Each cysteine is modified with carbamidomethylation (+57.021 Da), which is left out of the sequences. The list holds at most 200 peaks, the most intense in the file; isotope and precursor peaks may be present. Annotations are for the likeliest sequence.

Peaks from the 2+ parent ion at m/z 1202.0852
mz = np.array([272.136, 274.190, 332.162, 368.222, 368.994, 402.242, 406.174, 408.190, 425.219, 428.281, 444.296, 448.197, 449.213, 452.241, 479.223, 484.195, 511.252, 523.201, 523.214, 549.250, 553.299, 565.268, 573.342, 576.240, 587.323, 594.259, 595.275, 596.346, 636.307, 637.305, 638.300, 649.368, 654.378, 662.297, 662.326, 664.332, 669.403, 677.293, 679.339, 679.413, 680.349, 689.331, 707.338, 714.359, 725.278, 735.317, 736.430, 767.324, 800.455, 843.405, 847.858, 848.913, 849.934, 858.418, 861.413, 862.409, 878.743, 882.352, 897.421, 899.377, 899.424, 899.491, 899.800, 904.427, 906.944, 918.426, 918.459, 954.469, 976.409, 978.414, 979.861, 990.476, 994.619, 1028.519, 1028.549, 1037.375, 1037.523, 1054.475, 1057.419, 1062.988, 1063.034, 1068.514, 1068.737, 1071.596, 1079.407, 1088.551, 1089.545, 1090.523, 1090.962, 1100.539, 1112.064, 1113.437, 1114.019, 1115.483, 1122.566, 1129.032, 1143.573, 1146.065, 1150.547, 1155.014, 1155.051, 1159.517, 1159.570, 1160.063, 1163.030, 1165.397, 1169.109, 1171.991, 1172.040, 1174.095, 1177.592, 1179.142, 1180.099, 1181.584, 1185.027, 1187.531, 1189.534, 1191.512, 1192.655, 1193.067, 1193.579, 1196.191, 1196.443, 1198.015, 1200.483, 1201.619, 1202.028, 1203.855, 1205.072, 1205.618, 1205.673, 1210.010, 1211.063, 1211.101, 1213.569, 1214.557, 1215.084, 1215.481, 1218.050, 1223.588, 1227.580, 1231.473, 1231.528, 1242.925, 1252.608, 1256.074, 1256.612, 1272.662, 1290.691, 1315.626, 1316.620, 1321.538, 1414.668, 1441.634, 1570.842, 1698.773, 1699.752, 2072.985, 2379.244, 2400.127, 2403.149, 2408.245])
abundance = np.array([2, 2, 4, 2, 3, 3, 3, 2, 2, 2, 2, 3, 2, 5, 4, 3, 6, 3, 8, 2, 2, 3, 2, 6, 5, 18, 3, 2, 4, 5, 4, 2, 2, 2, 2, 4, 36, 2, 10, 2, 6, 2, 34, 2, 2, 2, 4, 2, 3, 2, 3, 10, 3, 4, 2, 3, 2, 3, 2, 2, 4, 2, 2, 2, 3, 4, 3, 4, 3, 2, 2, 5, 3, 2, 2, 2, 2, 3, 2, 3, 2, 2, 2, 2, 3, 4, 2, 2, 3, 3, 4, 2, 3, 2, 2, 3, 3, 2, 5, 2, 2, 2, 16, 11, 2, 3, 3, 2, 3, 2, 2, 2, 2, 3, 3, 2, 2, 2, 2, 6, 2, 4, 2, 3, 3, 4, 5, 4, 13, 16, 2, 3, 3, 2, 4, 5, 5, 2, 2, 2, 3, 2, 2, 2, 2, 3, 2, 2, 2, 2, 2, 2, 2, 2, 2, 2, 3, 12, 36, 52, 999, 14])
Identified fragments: 274.190 y2 +VR | 444.296 y4 +AV | 669.403 y6 +PQ | 899.491 y8 +TE | 1028.549 y9 +E | 1143.573 y10 +D | 1315.626 y12 +DG | 1414.668 y13 +V | 848.913 y17(2+) | 332.162 b3 +APY | 479.223 b4 +F | 594.259 b5 +D | 707.338 b6 +L | 861.413 b8 +PG | 918.426 b9 +G | 1088.551 b11 +AV | 954.469 y19-NH3(2+) | 576.240 b5-H2O | 689.331 b6-H2O | 843.405 b8-H2O | 1193.067 p-H2O(2+) | 2403.149 p | 1089.545 b11 13C | 1316.620 y12 13C
Candidate: APYFDLPGGAVDGDETEPQAVVR [tentative, 60%] / something else [tentative, 40%]

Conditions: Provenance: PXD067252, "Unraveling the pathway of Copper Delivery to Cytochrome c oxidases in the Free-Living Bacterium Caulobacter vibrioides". Taxon: Caulobacter vibrioides NA1000. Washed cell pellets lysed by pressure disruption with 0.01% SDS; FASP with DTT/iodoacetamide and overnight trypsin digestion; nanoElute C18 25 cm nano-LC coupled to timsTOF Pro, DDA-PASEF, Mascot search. Experimental condition: strain: NA1000; material: whole cells. Peptides were produced with trypsin as the protease. The mass spectrometer was timsTOF Pro.